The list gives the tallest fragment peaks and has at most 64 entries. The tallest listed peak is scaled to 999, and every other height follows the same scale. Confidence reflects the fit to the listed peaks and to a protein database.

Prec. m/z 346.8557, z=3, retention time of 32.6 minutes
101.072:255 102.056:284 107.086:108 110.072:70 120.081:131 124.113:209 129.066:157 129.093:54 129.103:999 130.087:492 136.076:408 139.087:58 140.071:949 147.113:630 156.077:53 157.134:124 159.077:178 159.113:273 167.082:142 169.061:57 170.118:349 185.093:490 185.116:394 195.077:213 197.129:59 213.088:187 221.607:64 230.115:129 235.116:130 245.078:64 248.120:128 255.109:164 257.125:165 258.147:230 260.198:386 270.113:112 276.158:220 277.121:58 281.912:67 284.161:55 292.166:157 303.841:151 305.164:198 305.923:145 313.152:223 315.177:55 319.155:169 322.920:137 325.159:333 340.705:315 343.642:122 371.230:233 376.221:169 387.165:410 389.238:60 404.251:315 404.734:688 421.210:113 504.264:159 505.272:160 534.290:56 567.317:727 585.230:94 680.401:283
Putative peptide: ETGALYKEK (99%)
Molecular formula: C46H75N11O16
Calculated mass: 1037.5393 Da
Precursor error: +5.7 ppm
Backbone bonds with an ion: 8 of 8
Residues the ladder does not order: none
Peak identities: 102.056 a1 | 129.103 y1-H2O | 130.087 y1-NH3 | 136.076 Y immonium | 147.113 y1 | 213.088 b2-H2O | 230.115 int. TGA | 258.147 y2-H2O | 270.113 b3-H2O | 276.158 y2 | 284.161 y4++ | 303.841 y8+++ | 340.705 y5++ | 376.221 y6++ | 404.251 y3 | 404.734 y7++ | 421.210 int. YKE | 567.317 y4 | 680.401 y5

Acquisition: Material from Homo sapiens was analysed. Experimental condition: material: colorectal tissue, microdissected cells (FFPE); clinical group: adenoma. The proteins had been digested by trypsin. Method used for fragmentation: HCD.